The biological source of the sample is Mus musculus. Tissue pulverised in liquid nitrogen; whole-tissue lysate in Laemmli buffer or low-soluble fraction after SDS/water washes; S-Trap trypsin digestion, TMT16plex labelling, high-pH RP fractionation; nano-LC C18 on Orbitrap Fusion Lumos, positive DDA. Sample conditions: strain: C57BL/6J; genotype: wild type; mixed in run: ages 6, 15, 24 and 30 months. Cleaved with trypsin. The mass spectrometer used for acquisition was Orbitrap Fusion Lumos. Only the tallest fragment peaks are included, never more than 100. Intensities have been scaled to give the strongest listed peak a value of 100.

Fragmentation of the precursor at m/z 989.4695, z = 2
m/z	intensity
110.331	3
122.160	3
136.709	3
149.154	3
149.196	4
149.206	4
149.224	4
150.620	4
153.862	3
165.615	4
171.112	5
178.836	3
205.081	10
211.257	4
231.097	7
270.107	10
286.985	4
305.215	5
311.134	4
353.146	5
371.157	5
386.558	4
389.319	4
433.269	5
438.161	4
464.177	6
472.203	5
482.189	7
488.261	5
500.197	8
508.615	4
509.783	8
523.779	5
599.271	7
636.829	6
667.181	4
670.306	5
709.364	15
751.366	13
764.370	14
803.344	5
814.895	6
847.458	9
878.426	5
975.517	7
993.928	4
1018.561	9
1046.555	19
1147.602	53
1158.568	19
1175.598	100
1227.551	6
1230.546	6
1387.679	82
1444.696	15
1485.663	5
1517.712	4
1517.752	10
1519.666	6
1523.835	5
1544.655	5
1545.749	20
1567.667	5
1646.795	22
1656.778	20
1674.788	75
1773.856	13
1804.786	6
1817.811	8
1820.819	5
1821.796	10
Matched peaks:
205.081,y2
803.344,y8
433.269,b1
847.458,b4
975.517,b5
1046.555,b6
1175.598,b7
636.829,b8++
1387.679,b9
1444.696,b10
1545.749,b11
1674.788,b12
1773.856,b13
1158.568,b7-NH3
764.370,b11-H2O++
1656.778,b12-H2O
878.426,b13-H2O++
1018.561,a6
1147.602,a7
1517.752,a11
1646.795,a12
171.112,int(VA)
231.097,int(TE)
270.107,int(PDG)
371.157,int(PDGT)
500.197,int(PDGTE)
599.271,int(PDGTEV)
305.215,cleaved tag
Proposed peptides:
1. (tmtpro)-QREEQAEPDGTEVAD | almost certain, 99%
PTMs: a TMTpro tag on the N-terminus | Elemental formula: C74[13C]7H129N21[15N]2O34 | Calculated mass: 1976.9248 Da | Precursor error: -0.2 ppm | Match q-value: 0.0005 | Observed mass: 1976.924 Da